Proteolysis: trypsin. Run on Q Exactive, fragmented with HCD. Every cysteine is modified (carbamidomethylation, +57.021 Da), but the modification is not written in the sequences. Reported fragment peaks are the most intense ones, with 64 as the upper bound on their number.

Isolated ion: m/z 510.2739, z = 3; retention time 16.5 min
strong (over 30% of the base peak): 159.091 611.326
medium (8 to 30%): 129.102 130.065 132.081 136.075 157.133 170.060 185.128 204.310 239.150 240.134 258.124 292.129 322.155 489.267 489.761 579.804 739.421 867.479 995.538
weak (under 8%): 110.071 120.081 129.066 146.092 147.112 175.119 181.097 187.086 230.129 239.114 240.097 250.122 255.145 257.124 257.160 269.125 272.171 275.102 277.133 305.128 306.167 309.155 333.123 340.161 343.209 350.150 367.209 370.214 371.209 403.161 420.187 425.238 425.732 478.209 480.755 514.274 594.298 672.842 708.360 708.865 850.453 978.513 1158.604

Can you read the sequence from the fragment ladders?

Precursor neutral mass is 1527.800 Da (m/z 510.2739, charge state 3+).

y ladder from the C-terminus, baseline water + proton = 19.018:
y1 175.119: +156.101 = R
y2 272.171: +97.052 = P
y3 343.209: +71.038 = A
y5 514.274: +171.065 = a gap (could be G + N, in either order)
y6 611.326: +97.052 = P
y7 739.421: +128.095 = K
y8 867.479: +128.058 = Q
y9 995.538: +128.059 = Q
y10 1158.604: +163.066 = Y
MH+ minus the last y ion: 370.20 = a gap of unknown composition

From a start of one proton (1.007), the b ions read from the N-terminal end:
b2 185.128: +184.121 = a gap (could be A + L/I, in either order)
b3 371.209: +186.081 = W

That gives {184.121}WYQQKP{171.065}APR; these steps do not settle the rest.

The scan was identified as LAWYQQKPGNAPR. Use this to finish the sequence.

184.121 = LA (calculated 184.121)
171.065 = GN (calculated 171.064)
Its calculated mass is 1527.795 Da, and the precursor gives 1527.800.

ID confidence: secure
Matched peaks: immonium Y (136.075), a2 (157.133), immonium W (159.091), y1 (175.119), b2 (185.128), internal AW-CO (230.129), y2-NH3 (255.145), internal QQ (257.124), internal QK (257.160), internal AW (258.124), internal PGN (269.125), y2 (272.171), internal YQ (292.129), y6^2+ (306.167), internal WY-CO (322.155), internal PGNA (340.161), y3 (343.209), internal WY (350.150), y7^2+ (370.214), b3 (371.209), internal YQQ (420.187), y8-NH3^2+ (425.732), internal WYQ (478.209), y9-NH3^2+ (489.761), y5 (514.274), y10^2+ (579.804), y6-NH3 (594.298), y6 (611.326), y11^2+ (672.842), y12^2+ (708.360), y12^2+ M+1 (708.865), y7 (739.421), y8-NH3 (850.453), y8 (867.479), y9-NH3 (978.513), y9 (995.538), y10 (1158.604)